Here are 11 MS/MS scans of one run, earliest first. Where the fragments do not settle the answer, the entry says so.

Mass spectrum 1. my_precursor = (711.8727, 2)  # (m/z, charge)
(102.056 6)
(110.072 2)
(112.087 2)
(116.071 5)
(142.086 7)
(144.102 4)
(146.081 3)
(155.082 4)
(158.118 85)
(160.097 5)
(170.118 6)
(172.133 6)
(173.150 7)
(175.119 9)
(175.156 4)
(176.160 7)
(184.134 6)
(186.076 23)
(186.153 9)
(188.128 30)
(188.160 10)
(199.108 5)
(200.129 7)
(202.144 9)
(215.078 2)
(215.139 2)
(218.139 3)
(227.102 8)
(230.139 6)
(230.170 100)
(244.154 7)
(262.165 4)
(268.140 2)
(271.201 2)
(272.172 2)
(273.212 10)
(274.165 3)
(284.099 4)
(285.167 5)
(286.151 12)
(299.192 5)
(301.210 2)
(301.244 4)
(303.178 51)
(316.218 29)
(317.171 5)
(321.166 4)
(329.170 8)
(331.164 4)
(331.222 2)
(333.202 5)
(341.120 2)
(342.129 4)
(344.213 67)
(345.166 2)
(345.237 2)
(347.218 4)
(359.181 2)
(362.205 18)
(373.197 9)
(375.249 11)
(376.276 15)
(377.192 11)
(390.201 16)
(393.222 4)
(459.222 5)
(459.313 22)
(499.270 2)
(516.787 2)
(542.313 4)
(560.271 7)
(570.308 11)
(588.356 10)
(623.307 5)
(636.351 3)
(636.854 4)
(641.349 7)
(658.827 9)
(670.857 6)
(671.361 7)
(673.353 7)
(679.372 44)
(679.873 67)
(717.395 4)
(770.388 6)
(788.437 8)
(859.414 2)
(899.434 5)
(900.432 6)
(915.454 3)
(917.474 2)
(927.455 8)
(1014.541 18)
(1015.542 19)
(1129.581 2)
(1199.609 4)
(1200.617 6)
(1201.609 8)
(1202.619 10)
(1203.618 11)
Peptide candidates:
1. (+229.16)-NPEAEEM(+15.99)K(+229.16) isolated at M+1: likely, 70%
Peak annotations:
102.056  imm(E)
230.170  intact tag
316.218  a1
344.213  b1
376.276  y1
459.313  y2-CH4SO
542.313  a3
570.308  b3
588.356  y3-CH4SO
641.349  b4
679.372  prec-CH4SO++
679.873  prec-CH4SO++ isotope
717.395  y4-CH4SO
770.388  b5
788.437  y5-CH4SO
899.434  b6
900.432  b6 isotope
917.474  y6-CH4SO

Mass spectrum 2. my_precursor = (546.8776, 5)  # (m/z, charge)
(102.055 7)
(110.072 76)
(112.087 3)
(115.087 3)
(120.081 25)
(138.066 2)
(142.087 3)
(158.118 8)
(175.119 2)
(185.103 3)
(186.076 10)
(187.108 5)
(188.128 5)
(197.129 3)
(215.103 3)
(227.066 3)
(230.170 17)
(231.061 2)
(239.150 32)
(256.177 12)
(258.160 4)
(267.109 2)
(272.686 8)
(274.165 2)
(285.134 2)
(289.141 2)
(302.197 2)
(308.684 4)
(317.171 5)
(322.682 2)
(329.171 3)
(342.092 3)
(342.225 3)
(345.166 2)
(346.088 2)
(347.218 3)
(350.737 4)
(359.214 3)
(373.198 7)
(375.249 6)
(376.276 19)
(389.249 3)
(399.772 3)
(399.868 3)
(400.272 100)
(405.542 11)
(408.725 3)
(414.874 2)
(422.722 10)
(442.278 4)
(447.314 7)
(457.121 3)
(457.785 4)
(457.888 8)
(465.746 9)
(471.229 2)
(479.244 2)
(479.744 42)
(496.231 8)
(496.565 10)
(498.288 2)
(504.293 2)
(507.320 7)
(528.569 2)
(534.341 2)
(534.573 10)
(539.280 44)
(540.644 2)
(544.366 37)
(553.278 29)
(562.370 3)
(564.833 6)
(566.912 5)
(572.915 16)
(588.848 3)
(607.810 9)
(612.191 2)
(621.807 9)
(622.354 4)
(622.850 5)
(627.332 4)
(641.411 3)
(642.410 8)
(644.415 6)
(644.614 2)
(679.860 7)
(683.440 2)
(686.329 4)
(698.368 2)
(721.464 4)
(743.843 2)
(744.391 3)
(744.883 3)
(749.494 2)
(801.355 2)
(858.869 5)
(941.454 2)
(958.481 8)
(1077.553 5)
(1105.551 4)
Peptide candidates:
1. (+229.16)-EREAENFHEDDDVDVRPAK(+229.16) isolated at M+1: confident, 99%
Peak annotations:
102.055  imm(E)
110.072  imm(H)
112.087  imm(R-NH3)
120.081  imm(F)
187.108  int DV-CO
215.103  int DV
230.170  intact tag
231.061  int DD
256.177  int VR
258.160  b2++
267.109  int HE
272.686  y3++
285.134  int FH
322.682  b3++
342.225  y4-NH3++
346.088  int DDD
350.737  y4++
359.214  b1
376.276  y1
400.272  y5++
414.874  b8+++
422.722  b5++
447.314  y2
457.785  y6++
457.888  b9+++
471.229  b6-NH3++
479.744  b6++
496.231  b10+++
496.565  b10+++ isotope
498.288  b2-NH3
507.320  y7++
534.573  b11+++
544.366  y3
553.278  b7++
564.833  y8++
572.915  b12+++
621.807  b8++
627.332  b3-NH3
679.860  y10++
683.440  y4-NH3
686.329  b9++
698.368  b4-NH3
743.843  b10++
801.355  b11++
858.869  b12++
941.454  b6-NH3
958.481  b6
1077.553  a7
1105.551  b7

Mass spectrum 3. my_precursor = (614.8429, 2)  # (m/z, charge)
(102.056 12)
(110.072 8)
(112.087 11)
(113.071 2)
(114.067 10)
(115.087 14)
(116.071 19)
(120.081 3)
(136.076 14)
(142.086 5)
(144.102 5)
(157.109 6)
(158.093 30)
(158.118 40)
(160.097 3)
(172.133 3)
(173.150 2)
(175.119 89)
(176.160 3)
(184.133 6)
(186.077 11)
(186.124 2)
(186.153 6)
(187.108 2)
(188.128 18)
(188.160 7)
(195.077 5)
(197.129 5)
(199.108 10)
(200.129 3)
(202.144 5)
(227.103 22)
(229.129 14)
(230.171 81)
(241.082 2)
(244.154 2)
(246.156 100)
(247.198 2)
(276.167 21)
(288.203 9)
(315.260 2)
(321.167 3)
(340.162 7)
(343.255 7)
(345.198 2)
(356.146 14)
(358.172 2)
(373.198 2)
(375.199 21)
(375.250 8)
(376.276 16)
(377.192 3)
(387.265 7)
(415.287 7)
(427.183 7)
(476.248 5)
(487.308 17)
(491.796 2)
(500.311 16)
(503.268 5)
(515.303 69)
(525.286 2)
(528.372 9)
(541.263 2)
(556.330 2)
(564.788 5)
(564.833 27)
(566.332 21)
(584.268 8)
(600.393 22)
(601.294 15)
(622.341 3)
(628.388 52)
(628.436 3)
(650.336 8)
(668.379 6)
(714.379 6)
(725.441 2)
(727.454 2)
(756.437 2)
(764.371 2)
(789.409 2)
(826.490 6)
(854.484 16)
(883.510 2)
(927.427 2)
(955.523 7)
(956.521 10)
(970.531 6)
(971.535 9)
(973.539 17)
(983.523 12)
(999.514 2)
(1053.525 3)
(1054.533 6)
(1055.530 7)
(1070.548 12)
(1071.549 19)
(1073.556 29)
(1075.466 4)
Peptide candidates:
1. (+229.16)-GK(+100.02)LPEEAR: probable, 90%
Peak annotations:
102.056  imm(E)
112.087  imm(R-NH3)
157.109  y1-H2O
158.093  y1-NH3
175.119  y1
229.129  y2-NH3
230.171  intact tag
246.156  y2
356.146  int PEE
358.172  y3-NH3
375.199  y3
427.183  int PEEA
487.308  a2
515.303  b2
584.268  y5-NH3
600.393  a3
601.294  y5
628.388  b3
714.379  y6
725.441  b4
826.490  a5
854.484  b5
983.523  b6

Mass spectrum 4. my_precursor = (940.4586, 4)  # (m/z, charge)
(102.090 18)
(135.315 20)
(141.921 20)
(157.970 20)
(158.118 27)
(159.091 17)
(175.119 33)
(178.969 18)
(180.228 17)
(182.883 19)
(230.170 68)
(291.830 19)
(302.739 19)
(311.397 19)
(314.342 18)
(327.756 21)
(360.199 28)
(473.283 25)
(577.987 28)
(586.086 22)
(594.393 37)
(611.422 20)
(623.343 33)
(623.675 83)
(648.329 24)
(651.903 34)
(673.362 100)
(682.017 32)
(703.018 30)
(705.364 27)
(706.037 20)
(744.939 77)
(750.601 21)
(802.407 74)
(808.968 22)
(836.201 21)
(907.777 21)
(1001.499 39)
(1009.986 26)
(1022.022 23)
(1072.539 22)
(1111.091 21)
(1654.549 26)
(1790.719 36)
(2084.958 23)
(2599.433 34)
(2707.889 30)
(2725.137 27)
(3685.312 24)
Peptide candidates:
1. (+229.16)-K(+229.16)K(+229.16)QDDADQDM(+15.99)MMAGMASQ(+0.98)AAQEAELNAR: unlikely, 25%
2. (+229.16)-K(+229.16)K(+229.16)QDDADQDMMMAGM(+15.99)ASQAAQEAELNAR isolated at M+1: unlikely, 20%
3. (+229.16)-K(+229.16)K(+229.16)QDDADQDMMM(+15.99)AGMASQAAQEAELNAR isolated at M+1: unlikely, 15%
4. (+229.16)-K(+229.16)K(+229.16)QDDADQDMM(+15.99)MAGMASQAAQEAELNAR isolated at M+1: unlikely, 15%
Peak annotations for the first candidate:
175.119  y1
230.170  intact tag
360.199  y3
473.283  y4
577.987  b9+++
594.393  b4++
651.903  b5++
673.362  y6
744.939  b7++
802.407  y7
808.968  b8++
1001.499  y9
1072.539  y10

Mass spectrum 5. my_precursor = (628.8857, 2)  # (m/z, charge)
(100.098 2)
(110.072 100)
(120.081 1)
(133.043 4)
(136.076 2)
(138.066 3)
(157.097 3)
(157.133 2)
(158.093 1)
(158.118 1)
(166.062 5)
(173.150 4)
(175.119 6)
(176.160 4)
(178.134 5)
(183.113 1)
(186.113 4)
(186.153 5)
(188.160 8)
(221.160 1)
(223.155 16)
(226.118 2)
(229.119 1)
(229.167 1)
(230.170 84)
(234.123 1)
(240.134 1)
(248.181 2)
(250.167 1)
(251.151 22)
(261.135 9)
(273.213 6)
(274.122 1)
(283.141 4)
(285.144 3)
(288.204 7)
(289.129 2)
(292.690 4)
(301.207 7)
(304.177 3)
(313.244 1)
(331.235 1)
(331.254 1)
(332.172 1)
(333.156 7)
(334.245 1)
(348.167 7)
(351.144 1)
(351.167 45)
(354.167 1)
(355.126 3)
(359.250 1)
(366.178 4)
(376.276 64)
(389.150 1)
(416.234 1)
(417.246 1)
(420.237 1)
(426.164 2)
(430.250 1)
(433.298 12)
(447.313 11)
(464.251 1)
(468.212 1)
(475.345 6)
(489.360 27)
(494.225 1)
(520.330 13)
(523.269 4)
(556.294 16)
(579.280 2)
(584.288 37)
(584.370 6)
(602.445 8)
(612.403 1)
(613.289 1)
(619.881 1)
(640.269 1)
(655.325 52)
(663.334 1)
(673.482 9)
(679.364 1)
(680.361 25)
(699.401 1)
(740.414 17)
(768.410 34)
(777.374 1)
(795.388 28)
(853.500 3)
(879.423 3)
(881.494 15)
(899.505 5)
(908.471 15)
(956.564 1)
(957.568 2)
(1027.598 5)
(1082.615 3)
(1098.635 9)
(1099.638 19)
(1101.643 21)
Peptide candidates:
1. (+229.16)-ADGE(-18.01)AILK(+229.16): possible, 50%
2. (+229.16)-AD(-18.01)GEAILK(+229.16): possible, 40%
Localization is not certain.
Peak annotations for the first candidate:
230.170  intact tag
273.213  a1
301.207  b1
355.126  int DGE(-18.01)A
359.250  y1-NH3
376.276  y1
416.234  b2
489.360  y2
556.294  a4
584.288  b4
602.445  y3
619.881  prec-H2O++
655.325  b5
673.482  y4
740.414  a6
768.410  b6
853.500  a7
881.494  b7
956.564  y7
957.568  y7 isotope

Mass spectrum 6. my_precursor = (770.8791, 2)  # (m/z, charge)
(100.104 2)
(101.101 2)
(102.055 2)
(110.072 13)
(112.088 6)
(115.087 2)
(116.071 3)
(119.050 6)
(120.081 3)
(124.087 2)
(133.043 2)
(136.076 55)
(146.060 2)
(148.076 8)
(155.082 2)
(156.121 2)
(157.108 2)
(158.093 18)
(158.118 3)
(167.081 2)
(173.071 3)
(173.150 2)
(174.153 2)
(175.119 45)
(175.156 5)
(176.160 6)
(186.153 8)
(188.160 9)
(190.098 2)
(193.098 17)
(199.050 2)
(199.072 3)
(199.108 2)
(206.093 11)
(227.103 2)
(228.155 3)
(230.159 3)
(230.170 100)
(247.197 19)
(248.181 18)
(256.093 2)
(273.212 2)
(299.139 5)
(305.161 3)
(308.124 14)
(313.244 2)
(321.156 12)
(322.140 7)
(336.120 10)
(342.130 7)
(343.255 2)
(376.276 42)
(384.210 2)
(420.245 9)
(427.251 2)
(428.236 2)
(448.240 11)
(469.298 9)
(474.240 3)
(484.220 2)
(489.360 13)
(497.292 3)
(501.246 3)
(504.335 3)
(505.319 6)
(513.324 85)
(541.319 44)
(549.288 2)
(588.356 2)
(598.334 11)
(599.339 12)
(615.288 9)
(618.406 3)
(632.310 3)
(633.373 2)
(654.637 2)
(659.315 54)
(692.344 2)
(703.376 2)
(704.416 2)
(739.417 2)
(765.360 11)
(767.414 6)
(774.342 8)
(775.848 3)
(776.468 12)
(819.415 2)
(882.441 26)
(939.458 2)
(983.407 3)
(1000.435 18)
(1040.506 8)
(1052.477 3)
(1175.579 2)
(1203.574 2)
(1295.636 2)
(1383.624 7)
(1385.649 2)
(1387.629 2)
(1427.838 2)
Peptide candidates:
1. (+229.16)-D(-18.01)TLPEDTGYYR: likely, 75%
2. (+229.16)-DT(-18.01)LPEDTGYYR: unlikely, 15%
Localization is not certain.
Peak annotations for the first candidate:
102.055  imm(E)
112.088  imm(R-NH3)
136.076  imm(Y)
157.108  y1-H2O
158.093  y1-NH3
175.119  y1
199.108  int PE-CO
227.103  int PE
230.170  intact tag
321.156  y2-NH3
322.140  int TGY
342.130  int PED
428.236  b2
484.220  y3-NH3
501.246  y3
513.324  a3
541.319  b3
659.315  y5
739.417  a5
767.414  b5
774.342  y6
882.441  b6
983.407  y8-NH3
1000.435  y8
1040.506  b8
1175.579  a9
1203.574  b9

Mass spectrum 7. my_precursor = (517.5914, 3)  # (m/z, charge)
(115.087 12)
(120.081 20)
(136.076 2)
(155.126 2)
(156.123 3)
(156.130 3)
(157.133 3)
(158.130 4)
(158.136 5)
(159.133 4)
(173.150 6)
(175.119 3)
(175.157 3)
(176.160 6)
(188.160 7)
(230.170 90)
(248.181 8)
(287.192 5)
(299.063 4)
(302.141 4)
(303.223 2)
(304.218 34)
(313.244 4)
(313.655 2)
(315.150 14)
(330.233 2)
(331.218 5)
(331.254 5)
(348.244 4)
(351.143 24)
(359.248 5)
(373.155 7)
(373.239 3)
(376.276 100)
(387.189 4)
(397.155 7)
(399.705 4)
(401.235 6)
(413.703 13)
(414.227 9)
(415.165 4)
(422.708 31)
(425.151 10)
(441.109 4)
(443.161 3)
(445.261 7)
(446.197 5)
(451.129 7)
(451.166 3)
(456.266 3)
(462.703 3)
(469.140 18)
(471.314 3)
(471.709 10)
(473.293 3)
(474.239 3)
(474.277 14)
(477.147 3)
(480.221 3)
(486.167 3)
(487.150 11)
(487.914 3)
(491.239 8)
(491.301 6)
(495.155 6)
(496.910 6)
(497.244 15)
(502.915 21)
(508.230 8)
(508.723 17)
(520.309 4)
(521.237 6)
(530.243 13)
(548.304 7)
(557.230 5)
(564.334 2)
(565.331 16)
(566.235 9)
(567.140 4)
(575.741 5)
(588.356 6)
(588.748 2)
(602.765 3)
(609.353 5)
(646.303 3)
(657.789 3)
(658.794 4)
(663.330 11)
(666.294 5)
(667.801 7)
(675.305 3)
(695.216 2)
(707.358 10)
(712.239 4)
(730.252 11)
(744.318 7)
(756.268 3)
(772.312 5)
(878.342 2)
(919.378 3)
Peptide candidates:
1. (+229.16)-TNFDAFPDK(+229.16) with a calcium ion in place of two protons (+37.947 Da) (unlocalised): probable, 90%
Peak annotations:
120.081  imm(F)
230.170  intact tag
303.223  a1
313.655  y3++
331.218  b1
359.248  y1-NH3
376.276  y1
387.189  y4++
413.703  y5-H2O++
422.708  y5++
445.261  b2
469.140  int AFPD(+37.95)
471.709  y6-NH3++
480.221  y6++
564.334  a3
707.358  b4

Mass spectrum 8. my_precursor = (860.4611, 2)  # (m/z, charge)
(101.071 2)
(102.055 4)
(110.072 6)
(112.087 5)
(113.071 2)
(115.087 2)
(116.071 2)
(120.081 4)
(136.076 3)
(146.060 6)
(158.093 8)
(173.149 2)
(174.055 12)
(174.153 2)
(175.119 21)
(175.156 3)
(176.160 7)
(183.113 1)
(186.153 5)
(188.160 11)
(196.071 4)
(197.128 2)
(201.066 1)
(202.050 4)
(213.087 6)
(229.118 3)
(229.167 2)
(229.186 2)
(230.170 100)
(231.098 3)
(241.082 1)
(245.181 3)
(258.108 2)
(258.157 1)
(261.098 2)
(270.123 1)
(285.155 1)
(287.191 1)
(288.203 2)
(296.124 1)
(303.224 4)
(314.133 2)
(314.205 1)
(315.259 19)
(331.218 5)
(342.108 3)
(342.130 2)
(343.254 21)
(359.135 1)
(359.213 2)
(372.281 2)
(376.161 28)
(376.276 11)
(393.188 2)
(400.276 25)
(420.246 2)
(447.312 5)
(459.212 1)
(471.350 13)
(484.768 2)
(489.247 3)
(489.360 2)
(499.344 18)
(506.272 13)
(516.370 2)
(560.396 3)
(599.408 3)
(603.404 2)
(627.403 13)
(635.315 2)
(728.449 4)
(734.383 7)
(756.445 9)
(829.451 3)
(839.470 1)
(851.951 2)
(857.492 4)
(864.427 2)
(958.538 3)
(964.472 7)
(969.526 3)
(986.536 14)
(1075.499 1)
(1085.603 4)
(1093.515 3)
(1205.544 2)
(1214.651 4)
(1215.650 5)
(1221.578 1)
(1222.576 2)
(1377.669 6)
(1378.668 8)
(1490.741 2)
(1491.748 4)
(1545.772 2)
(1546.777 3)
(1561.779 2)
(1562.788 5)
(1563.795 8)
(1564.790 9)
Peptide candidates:
1. (+229.16)-LGVQETEVEIW(+31.99)R: probable, 90%
Peak annotations:
101.071  imm(Q)
102.055  imm(E)
112.087  imm(R-NH3)
158.093  y1-NH3
175.119  y1
213.087  int ET-H2O
229.118  int EV
230.170  intact tag
231.098  int ET
258.108  int QE
285.155  int GVQ
315.259  a1
343.254  b1
372.281  a2
376.161  y2-NH3
393.188  y2
400.276  b2
459.212  int ETEV
471.350  a3
489.247  y3-NH3
499.344  b3
506.272  y3
599.408  a4
627.403  b4
635.315  y4
728.449  a5
734.383  y5
756.445  b5
851.951  prec-NH3++
857.492  b6
958.538  a7
964.472  y7
986.536  b7
1075.499  y8-H2O
1085.603  b8
1093.515  y8
1214.651  b9
1215.650  b9 isotope
1221.578  y9
1377.669  y11
1378.668  y11 isotope

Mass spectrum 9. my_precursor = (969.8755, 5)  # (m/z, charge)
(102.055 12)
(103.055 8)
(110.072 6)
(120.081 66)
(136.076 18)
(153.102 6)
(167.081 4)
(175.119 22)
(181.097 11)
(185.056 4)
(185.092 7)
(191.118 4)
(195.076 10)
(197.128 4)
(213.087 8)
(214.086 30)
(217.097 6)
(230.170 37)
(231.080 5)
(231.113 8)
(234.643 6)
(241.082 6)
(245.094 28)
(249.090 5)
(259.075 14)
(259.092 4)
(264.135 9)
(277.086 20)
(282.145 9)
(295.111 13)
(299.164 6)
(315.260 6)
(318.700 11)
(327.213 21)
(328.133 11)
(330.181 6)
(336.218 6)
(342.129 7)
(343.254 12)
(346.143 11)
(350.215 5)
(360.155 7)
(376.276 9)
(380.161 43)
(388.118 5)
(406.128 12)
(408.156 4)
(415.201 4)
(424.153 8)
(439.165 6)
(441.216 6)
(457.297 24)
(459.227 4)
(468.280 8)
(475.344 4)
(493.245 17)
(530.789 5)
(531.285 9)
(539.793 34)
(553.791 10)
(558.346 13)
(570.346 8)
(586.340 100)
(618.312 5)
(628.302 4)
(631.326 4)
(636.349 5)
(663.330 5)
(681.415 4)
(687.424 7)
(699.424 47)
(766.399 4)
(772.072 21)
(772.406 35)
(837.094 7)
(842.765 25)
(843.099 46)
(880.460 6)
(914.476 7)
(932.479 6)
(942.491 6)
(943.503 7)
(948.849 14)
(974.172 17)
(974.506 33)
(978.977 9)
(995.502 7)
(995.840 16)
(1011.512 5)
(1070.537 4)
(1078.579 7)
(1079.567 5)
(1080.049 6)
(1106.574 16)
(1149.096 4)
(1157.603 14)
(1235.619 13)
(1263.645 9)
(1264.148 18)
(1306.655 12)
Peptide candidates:
1. (+229.16)-LNEIDFYEAFMEEPM(+15.99)TIPDK(+229.16)PNSEEEIVSFVEEHRR isolated at M+1: possible, 40%
2. (+229.16)-LNEIDFYEAFM(+15.99)EEPMTIPDK(+229.16)PNSEEEIVSFVEEHRR isolated at M+1: possible, 40%
3. (+229.16)-LNEIDFYEAFMEEP(+15.99)MTIPDK(+229.16)PNSEEEIVSFVEEHRR isolated at M+1: unlikely, 5%
Localization is not certain.
Peak annotations for the first candidate:
102.055  imm(E)
110.072  imm(H)
120.081  imm(F)
136.076  imm(Y)
175.119  y1
230.170  intact tag
234.643  y3++
299.164  y4++
315.260  a1
328.133  int PM(+15.99)T-H2O
343.254  b1
346.143  int PM(+15.99)T
408.156  int FME
457.297  b2
459.227  int PM(+15.99)TI
468.280  y3
558.346  a3
570.346  int PDK(+229.16)
586.340  b3
636.349  y10++
681.415  b4-H2O
699.424  b4
772.072  y17+++
772.406  y17+++ isotope
842.765  y19+++
843.099  y19+++ isotope
880.460  y20+++
943.503  b6-H2O
978.977  y16++
995.502  y23+++
995.840  y23+++ isotope
1106.574  b7-H2O
1149.096  y17-NH3++
1157.603  y17++
1235.619  b8-H2O
1263.645  y19++
1264.148  y19++ isotope
1306.655  b9-H2O

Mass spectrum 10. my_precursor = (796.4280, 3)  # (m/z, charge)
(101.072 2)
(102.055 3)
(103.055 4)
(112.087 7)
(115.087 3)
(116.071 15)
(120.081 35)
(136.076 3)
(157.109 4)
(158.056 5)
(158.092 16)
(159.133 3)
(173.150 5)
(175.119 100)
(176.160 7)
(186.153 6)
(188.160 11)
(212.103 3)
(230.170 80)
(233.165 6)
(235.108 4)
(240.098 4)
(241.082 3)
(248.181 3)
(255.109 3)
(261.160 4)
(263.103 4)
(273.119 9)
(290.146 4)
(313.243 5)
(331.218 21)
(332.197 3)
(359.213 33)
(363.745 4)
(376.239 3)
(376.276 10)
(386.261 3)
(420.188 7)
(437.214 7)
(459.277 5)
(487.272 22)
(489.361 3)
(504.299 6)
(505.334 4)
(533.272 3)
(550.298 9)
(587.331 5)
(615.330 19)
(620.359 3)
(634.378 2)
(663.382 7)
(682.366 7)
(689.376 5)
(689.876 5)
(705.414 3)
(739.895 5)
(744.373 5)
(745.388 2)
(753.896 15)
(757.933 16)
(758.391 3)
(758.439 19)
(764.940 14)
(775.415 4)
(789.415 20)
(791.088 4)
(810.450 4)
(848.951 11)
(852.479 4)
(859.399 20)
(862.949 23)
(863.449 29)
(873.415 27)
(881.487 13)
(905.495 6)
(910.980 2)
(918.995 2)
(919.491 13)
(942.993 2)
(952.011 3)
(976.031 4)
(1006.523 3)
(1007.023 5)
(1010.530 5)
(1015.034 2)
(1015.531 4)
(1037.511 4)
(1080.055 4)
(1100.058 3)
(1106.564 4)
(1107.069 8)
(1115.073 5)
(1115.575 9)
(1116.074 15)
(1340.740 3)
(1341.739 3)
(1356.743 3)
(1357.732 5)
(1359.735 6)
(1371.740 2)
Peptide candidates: no peptide assigned

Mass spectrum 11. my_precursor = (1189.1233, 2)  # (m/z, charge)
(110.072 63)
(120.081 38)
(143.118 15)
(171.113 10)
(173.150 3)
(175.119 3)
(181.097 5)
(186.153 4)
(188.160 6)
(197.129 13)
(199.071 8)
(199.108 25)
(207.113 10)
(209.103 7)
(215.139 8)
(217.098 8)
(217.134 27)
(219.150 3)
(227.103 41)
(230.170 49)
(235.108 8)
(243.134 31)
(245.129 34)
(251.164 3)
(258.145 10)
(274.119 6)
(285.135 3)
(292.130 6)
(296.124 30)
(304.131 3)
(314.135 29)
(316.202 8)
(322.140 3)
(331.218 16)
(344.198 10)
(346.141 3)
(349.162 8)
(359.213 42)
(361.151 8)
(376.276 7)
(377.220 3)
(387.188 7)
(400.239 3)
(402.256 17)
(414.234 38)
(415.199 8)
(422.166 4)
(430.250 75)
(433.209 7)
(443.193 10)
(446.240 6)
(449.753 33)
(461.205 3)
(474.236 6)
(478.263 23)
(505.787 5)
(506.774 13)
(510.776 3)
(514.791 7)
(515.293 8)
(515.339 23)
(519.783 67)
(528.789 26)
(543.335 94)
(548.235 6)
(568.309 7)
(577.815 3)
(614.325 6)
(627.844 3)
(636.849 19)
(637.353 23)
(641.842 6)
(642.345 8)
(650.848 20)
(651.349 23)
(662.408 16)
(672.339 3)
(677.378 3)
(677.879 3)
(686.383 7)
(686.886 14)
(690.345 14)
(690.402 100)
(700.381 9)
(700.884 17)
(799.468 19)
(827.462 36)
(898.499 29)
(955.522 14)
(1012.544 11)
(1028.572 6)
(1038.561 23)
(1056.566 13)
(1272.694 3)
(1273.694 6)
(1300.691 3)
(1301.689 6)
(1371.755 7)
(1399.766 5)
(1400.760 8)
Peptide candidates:
1. (+229.16)-EAIFHAGTPFVPESFSGLEL: confident, 99%
Termini: one end was not made by the enzyme
Peak annotations:
110.072  imm(H)
120.081  imm(F)
143.118  int GL-CO
171.113  int GL
181.097  int TP-H2O
197.129  int VP
199.108  int TP
207.113  int SF-CO
209.103  int HA
217.098  int SF-H2O
217.134  int PF-CO
227.103  int PE
230.170  intact tag
235.108  int SF
243.134  y2-H2O
245.129  int PF
258.145  int SGL
274.119  int FSG-H2O
285.135  int FH
292.130  int FSG
296.124  int PES-H2O
304.131  int SFS-H2O
314.135  int PES
322.140  int SFS
331.218  a1
344.198  int PFV
359.213  b1
387.188  int SGLE
402.256  a2
430.250  b2
461.205  int PESF
515.339  a3
543.335  b3
548.235  int PESFS
641.842  b10-H2O++
642.345  b10-H2O++ isotope
650.848  b10++
651.349  b10++ isotope
662.408  a4
690.402  b4
700.381  b11++
799.468  a5
827.462  b5
898.499  b6
955.522  b7
1028.572  a8
1038.561  b8-H2O
1056.566  b8
1272.694  a10
1300.691  b10
1371.755  a11
1399.766  b11
1400.760  b11 isotope

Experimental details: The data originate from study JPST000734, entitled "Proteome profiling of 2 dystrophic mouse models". In terms of species, the sample is from Mus musculus. Proteome profiling of tibialis anterior muscle from wild-type C57BL/6 mice and two dystrophin-deficient Duchenne muscular dystrophy models (mdx and mdx52) at three ages, with three mice per group. Each age was analysed as one TMT10 set containing all three genotypes, then fractionated by peptide isoelectric focusing. The sample: strain: C57BL/6 background; material: tibialis anterior muscle; health: mixed: healthy and Duchenne muscular dystrophy models; time: 80 weeks of age; multiplexed genotypes: wild type, mdx, mdx52 (3 mice each); fraction: IEF fraction 35. Digestion was done with trypsin. The fragmentation method was HCD, and the measurements were made on Q Exactive.